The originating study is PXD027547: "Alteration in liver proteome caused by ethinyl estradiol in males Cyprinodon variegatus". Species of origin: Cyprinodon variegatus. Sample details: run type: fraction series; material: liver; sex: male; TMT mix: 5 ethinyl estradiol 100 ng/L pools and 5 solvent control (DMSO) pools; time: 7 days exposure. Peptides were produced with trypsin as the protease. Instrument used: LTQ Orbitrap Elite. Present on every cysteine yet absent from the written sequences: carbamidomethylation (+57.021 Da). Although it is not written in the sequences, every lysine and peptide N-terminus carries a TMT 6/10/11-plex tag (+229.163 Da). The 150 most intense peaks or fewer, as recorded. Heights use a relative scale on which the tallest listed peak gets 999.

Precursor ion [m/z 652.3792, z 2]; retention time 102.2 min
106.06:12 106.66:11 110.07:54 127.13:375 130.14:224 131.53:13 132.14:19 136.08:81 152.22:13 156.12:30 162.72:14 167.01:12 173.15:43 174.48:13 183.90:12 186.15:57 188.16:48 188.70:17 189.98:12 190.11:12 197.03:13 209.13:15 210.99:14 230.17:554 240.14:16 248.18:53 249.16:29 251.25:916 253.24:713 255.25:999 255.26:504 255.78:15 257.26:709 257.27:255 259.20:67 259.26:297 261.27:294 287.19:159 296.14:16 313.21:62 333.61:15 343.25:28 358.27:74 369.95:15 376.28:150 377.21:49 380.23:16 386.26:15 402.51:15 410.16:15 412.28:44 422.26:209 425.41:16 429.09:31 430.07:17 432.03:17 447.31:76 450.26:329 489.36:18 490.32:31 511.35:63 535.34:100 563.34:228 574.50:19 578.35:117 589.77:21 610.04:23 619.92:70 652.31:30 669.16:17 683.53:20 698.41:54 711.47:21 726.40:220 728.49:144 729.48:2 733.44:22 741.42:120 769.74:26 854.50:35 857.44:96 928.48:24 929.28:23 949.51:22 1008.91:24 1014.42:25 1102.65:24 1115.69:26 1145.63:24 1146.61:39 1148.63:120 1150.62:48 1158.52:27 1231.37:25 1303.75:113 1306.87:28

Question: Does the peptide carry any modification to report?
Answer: No.

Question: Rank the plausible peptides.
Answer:
1) GYIYMAK (firm)

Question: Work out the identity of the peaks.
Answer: 376.28 [y1+] | 447.31 [y2+] | 578.35 [y3+] | 741.42 [y4+] | 854.50 [y5+] | 287.19 [b1+] | 450.26 [b2+] | 563.34 [b3+] | 726.40 [b4+] | 857.44 [b5+] | 928.48 [b6+] | 358.27 [y1-H2O+] | 259.20 [a1+] | 422.26 [a2+] | 535.34 [a3+] | 698.41 [a4+] | 1303.75 [precursor+] | 136.08 [Y immonium] | 230.17 [tag ion] | 127.13 [tag reporter] | 130.14 [tag reporter]

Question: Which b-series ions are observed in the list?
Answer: b1, b2, b3, b4, b5 and b6.